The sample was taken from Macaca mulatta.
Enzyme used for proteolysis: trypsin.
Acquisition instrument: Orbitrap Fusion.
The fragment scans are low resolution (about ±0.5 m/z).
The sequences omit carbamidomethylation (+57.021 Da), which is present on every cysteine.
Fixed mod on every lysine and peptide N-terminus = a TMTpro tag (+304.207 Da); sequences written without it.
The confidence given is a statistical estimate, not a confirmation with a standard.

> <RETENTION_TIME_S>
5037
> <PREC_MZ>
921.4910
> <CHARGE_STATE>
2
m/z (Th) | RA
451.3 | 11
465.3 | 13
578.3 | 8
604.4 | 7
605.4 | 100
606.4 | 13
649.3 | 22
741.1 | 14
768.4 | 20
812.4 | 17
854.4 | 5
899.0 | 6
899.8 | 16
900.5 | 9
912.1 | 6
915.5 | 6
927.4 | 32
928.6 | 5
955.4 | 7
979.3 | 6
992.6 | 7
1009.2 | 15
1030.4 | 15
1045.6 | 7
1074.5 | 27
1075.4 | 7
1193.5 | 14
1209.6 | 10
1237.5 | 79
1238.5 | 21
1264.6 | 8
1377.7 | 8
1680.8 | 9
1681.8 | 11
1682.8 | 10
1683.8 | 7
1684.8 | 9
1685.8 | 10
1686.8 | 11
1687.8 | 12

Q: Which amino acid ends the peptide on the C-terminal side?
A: Lysine [K].

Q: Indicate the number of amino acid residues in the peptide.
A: 10 residues.

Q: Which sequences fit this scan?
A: CLAYDFYPGK
ID confidence: 99%

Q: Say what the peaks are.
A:
  605.4 y3+
  1237.5 b7+
  927.4 b5+
  1074.5 b6+
  649.3 b3+
  1238.5 b7+ isotope
  768.4 y4+
  812.4 b4+
  1030.4 y6+
  1193.5 y7+
  606.4 y3+ isotope
  465.3 b1+
  451.3 y1+
  1209.6 a7+
  578.3 b2+
  1377.7 y9+
  1264.6 y8+
  1075.4 b6+ isotope
  915.5 y5+
  928.6 b5+ isotope

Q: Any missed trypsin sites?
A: No site was missed.

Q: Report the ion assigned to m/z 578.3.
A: What appears at m/z 578.3 is b2+, namely the first 2 residues (CL), charge 1+.